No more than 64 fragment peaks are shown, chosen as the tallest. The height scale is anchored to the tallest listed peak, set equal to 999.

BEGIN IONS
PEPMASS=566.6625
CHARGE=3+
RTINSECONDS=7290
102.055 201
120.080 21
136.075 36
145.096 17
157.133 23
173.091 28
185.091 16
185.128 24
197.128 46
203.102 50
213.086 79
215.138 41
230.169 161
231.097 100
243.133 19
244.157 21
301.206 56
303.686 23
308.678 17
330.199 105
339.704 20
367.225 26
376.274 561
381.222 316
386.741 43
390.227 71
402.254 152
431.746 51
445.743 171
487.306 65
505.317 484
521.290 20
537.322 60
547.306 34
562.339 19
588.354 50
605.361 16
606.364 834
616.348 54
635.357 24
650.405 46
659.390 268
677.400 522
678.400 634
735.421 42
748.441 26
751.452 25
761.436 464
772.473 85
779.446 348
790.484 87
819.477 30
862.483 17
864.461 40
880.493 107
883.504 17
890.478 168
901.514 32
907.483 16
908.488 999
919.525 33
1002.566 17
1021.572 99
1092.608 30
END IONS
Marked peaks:
102.06	imm E
136.08	imm Y
145.10	internal AT-CO
157.13	internal LA-CO
173.09	internal AT
185.13	internal LA
197.13	internal LT-H2O
203.10	internal TE-CO
213.09	internal TE-H2O
215.14	internal LT
230.17	whole tag
231.10	internal TE
243.13	internal EL
244.16	y2-H2O^2
301.21	b1
303.69	y3^2
330.20	y4-H2O^2
376.27	y1
386.74	y5-H2O^2
402.25	b2
487.31	y2-H2O
505.32	y2
537.32	a3
547.31	b3-H2O
588.35	y3-H2O
606.36	y3
650.41	a4
659.39	y4-H2O
677.40	y4
678.40	b4
751.45	a5
761.44	b5-H2O
772.47	y5-H2O
779.45	b5
790.48	y5
880.49	a6
890.48	b6-H2O
901.51	y6-H2O
908.49	b6
919.53	y6
1002.57	y7-H2O
1021.57	b7
1092.61	b8
Best hit: (tmt)-ATYLTELATEK(tmt)
Reliability: near certain, 99%
Chemical formula: C71[13C]8H130N14[15N]2O24; Monoisotopic mass: 1696.9653 Da; Error: +0.2 ppm; Explained intensity: 88%; Protein: Short/branched chain specific acyl-CoA dehydrogenase, mitochondrial (ACADSB, A0ABI7X857); Protein's organism: Felis catus; Observed mass: 1696.966 Da

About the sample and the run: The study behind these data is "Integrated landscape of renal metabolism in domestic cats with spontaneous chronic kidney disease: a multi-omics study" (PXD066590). The sample material stems from Felis catus. Recorded for this sample: material: kidney cortex. Protease used: trypsin. Instrument | Orbitrap Fusion Lumos.